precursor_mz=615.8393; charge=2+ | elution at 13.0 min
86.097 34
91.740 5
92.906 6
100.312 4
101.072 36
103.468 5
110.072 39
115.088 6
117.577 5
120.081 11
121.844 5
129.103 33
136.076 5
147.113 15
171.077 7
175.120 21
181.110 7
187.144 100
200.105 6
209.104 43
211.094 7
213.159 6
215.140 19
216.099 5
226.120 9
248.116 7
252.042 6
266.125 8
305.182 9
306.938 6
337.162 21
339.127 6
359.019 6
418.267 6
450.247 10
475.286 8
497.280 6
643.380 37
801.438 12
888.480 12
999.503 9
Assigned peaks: a2 at 187.144; y7 at 643.380; immonium Q at 101.072; immonium L/I at 86.097; y1-18 at 129.103; b2 at 215.140; y1 at 147.113; y10 at 888.480; y9 at 801.438; y11-17 at 999.503; int. PAG at 226.120; y3 at 305.182; y5 at 475.286; y4 at 418.267; int. QS at 216.099
Proposed peptide: TIQSGTPAGLSAK
Est. probability: 99%
Intensity explained: 57% | Backbone bonds with an ion: 8 of 12 | Residues whose order the peaks leave open: T1-I2, G5-T6, P7-A8, S11-A12

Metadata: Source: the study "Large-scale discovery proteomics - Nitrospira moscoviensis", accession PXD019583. Sampled organism(s): Nitrospira moscoviensis. The sample: strain: M-1; genome: NZ_CP011801.1; material: cells; medium: NOB mineral salts medium with nitrite; setting: membrane bioreactor, steady state; extract: membrane protein fraction (DDM solubilised). Cleavage enzyme: trypsin. MS used: Q Exactive.